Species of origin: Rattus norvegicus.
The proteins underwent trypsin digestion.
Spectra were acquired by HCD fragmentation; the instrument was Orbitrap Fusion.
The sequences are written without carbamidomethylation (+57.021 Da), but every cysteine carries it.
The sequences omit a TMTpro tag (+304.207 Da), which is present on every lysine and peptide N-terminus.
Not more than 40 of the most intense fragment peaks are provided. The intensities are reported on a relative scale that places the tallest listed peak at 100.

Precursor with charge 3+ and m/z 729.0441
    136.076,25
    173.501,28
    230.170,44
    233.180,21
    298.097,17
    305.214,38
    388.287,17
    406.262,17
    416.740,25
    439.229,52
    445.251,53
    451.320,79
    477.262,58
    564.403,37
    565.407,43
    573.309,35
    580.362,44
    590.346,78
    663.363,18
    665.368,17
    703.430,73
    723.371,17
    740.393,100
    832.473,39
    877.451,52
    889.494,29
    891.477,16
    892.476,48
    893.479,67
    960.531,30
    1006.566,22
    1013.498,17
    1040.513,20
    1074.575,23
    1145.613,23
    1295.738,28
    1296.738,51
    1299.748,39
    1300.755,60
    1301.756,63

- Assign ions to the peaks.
  451.32: y1 +K, 580.36: y2 +E, 740.39: y3 +C, 877.45: y4 +H, 439.23: y4²⁺, 1040.51: y5 +Y, 477.26: b2 +GD, 590.35: b3 +L, 703.43: b4 +L, 832.47: b5 +E, 889.49: b6 +G, 960.53: b7 +A, 1074.58: b8 +N, 1145.61: b9 +A, 723.37: b11²⁺ +YH, 298.10: int. HC, 136.08: imm Y, 305.21: whole tag

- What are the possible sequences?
  GDLLEGANAYHCEK
Confidence: 0.99

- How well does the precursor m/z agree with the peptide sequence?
  Expected m/z 729.0450; deviation -1.2 ppm.